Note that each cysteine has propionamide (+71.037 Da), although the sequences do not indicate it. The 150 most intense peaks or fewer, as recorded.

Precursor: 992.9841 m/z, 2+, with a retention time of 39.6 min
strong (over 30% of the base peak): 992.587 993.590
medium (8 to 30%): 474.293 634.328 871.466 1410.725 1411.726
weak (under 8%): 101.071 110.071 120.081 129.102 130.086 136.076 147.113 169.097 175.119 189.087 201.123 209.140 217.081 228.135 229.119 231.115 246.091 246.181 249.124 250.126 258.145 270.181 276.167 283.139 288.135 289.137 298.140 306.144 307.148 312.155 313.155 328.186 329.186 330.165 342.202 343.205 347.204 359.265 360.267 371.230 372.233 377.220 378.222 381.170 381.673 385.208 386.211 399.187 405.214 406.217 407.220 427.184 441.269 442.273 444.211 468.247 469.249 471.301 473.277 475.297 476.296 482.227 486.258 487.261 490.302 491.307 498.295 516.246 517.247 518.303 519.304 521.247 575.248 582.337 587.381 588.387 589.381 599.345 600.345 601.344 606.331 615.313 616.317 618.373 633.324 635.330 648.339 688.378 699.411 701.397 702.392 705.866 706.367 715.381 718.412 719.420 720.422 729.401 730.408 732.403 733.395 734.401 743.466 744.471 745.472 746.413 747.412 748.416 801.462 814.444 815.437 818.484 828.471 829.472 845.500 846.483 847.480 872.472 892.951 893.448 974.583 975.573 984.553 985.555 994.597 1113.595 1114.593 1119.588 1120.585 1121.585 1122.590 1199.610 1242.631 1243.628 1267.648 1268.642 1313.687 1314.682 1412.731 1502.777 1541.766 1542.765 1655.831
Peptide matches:
- DTINMPAEELGPEQLATR (confidence 0.99)
Molecular formula: C83H137N23O31S; Error: -1.8 ppm; Explained intensity: 19%; Bonds covered: 13 of 17; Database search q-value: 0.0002; Order not fixed by the main ion series: D1-T2, P12-L15
Explained peaks: y13 = 1410.725 | y13 13C = 1411.726 | y8 = 871.466 | b4 = 444.211 | b3-H2O = 312.155 | y13 13C2 = 1412.731 | y7 = 814.444 | y9 = 984.553 | b5 = 575.248 | y8 13C = 872.472 | y10 = 1113.595 | y13(2+) = 705.866 | b4-NH3 = 427.184 | b3 = 330.165 | b2 = 217.081 | y11 = 1242.631 | y1 = 175.119 | y13(2+) 13C = 706.367 | PAE internal = 298.140 | PEQL internal = 468.247 | y9 13C = 985.555 | y10 13C = 1114.593 | y14 13C = 1542.765 | y12 = 1313.687 | y12-H2O(2+) = 648.339 | b3-H2O 13C = 313.155 | y11 13C = 1243.628 | y2 = 276.167 | y14 = 1541.766 | y3 = 347.204 | a2 = 189.087 | y15 = 1655.831 | y12 13C = 1314.682 | imm(Q) = 101.071

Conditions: Peptides were produced with trypsin as the protease. MS instrument: Q Exactive.